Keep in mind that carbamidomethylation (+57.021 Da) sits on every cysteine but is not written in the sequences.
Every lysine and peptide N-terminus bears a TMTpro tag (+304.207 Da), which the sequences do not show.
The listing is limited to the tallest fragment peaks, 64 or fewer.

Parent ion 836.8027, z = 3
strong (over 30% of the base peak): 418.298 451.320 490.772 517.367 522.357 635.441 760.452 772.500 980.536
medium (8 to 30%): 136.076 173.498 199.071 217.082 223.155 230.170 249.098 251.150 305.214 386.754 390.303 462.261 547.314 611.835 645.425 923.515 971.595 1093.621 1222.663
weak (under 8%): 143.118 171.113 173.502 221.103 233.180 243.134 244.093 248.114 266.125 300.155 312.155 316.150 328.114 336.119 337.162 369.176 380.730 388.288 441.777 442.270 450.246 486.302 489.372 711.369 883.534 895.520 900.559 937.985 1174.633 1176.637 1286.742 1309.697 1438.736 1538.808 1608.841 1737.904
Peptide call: LVQDYGLESEVAQHLAK, probability 99%
Modified residues: only the fixed ones
Elemental formula: C100[13C]14H184N24[15N]4O34
Calculated mass: 2507.3881 Da
Precursor error: -0.7 ppm
Intensity explained: 79%
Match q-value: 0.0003
Protein: Glycerol-3-phosphate dehydrogenase, mitochondrial (Gpd2, P35571)
Neutral mass: 2507.386 Da
Stretches of unproven order: none
Assignments:
immonium Y 136.076
int(GL-CO) 143.118
int(GL) 171.113
int(ES-H2O) 199.071
int(ES) 217.082
int(HL-CO) 223.155
int(LE) 243.134
int(QD) 244.093
int(HL) 251.150
int(QH) 266.125
int(GLE) 300.155
whole tag 305.214
int(SEV) 316.150
int(DYG) 336.119
int(AQH) 337.162
y4^2 386.754
a1 390.303
b1 418.298
y5-NH3^2 442.270
int(AQHL) 450.246
y1 451.320
y6^2 486.302
a2 489.372
b2 517.367
y2 522.357
y3 635.441
b3 645.425
b4 760.452
y4 772.500
y5-NH3 883.534
a5 895.520
y5 900.559
b5 923.515
y6 971.595
b6 980.536
b7 1093.621
b8 1222.663
y9 1286.742
b9 1309.697
b10 1438.736
b12 1608.841

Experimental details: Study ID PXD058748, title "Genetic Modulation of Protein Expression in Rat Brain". The origin of the sample is Rattus norvegicus. Sample details: material: whole brain. enzyme=trypsin. Run on Orbitrap Fusion, fragmented with HCD.